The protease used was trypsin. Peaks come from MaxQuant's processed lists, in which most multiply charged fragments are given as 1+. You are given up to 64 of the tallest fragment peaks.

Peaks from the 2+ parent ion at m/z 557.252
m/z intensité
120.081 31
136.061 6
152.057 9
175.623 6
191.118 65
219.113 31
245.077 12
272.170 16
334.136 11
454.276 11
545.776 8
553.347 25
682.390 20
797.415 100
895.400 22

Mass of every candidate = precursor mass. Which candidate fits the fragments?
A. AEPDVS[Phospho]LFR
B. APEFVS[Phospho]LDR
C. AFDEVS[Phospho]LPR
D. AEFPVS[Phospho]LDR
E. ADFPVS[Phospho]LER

Answer: C

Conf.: 0.99
Fragment matches:
* 272.170 = y2
* 895.400 = y7
* 219.113 = b2
* 334.136 = b3
* 454.276 = y4-H3PO4
* 553.347 = y5-H3PO4
* 682.390 = y6-H3PO4
* 797.415 = y7-H3PO4
* 191.118 = a2
* 245.077 = int DE
* 120.081 = immonium F